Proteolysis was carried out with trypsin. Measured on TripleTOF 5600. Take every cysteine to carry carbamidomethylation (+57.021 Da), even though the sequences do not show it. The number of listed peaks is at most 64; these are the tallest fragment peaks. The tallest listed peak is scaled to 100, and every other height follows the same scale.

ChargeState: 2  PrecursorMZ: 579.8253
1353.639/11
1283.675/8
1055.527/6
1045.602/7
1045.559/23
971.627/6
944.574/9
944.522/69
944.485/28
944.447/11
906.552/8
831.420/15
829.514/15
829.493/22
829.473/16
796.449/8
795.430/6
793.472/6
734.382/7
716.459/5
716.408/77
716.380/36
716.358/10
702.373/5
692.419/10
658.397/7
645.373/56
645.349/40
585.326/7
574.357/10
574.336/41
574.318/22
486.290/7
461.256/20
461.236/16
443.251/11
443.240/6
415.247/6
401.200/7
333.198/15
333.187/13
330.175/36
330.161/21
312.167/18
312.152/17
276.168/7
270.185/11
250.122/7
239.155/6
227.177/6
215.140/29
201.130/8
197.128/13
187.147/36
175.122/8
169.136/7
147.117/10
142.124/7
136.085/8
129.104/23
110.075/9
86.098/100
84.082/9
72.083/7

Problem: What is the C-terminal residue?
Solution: Arginine (R)

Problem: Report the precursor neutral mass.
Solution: It is 1157.636 Da, since (m/z − 1.00728) × 2 gives that value.

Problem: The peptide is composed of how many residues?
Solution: 11 amino acid residues.

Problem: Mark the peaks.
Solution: 175.12: y1 +R | 276.17: y2 +T | 333.19: y3 +G | 574.34: y5 +LQ | 645.37: y6 +A | 716.41: y7 +A | 829.49: y8 +L | 415.25: y8 2+ | 944.52: y9 +D | 1045.56: y10 +T | 215.14: b2 +LT | 330.16: b3 +D | 443.25: b4 +L | 585.33: b6 +AA | 443.24: y4-H2O | 197.13: b2-H2O | 312.15: b3-H2O | 187.15: a2 | 86.10: L/I immonium

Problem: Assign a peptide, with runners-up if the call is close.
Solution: LTDLAALQGTR
Conf.: almost certain

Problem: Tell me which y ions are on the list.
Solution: y1, y2, y3, y5, y6, y7, y8, y9 and y10.

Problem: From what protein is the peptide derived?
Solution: histidine kinase (SGL43_06080, A0ABM9H5V6), residues 396 to 406 (not unique: other genes encoding it, 1).

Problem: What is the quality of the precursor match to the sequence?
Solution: A theoretical m/z of 579.8275 puts the error at -3.8 ppm.